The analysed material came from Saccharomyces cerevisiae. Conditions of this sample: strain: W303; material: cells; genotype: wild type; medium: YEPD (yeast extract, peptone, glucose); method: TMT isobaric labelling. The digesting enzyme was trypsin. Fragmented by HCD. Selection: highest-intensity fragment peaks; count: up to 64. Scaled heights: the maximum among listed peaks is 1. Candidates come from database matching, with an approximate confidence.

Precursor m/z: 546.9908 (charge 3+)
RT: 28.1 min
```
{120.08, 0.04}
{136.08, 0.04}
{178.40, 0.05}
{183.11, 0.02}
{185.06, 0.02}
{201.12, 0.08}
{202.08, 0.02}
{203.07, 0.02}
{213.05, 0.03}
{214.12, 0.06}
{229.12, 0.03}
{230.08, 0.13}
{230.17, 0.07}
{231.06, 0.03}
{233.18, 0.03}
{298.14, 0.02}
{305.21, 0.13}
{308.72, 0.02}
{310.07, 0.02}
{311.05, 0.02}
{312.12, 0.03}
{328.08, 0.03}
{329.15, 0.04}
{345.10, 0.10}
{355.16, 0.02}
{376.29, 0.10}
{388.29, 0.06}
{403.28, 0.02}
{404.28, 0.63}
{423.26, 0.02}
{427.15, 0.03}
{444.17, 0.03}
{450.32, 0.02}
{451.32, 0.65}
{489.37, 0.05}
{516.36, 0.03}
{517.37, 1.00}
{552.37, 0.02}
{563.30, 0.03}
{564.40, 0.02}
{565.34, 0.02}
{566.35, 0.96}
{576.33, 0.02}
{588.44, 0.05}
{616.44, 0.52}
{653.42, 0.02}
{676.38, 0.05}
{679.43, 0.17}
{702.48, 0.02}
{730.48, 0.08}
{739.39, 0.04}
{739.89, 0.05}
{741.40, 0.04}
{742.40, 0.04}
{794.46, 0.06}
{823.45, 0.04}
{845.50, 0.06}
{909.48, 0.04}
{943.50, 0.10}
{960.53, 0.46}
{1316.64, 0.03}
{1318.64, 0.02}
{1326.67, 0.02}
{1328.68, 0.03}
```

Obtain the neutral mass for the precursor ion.
From (m/z − 1.00728) × 3 we get 1637.951 Da.

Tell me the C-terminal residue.
K, lysine.

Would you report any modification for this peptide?
Yes, the peptide bears a TMTpro tag on the N-terminus and a TMTpro tag on K9.

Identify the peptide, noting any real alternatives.
[TMTpro]-VIVNDDLDK[TMTpro] (99%)

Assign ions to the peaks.
517.37 [b2], 566.35 [y2], 451.32 [y1], 404.28 [b1], 616.44 [b3], 960.53 [b6], 679.43 [y3], 230.08 [ND internal], 305.21 [tag ion], 376.29 [a1], 943.50 [b6-NH3], 345.10 [NDD internal], 201.12 [DL-CO internal], 730.48 [b4], 794.46 [y4], 845.50 [b5], 214.12 [VN internal], 489.37 [a2], 588.44 [a3], 329.15 [VND internal], 909.48 [y5], 229.12 [DL internal], 444.17 [VNDD internal], 231.06 [DD internal], 202.08 [ND-CO internal], 203.07 [DD-CO internal], 702.48 [a4]

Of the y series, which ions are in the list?
y1, y2, y3, y4 and y5.

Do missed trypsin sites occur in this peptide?
Count: 0.

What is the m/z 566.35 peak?
The signal at m/z 566.35 is annotated y2: the last 2 residues (DK), charge 1+.

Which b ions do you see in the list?
b1, b2, b3, b4, b5 and b6.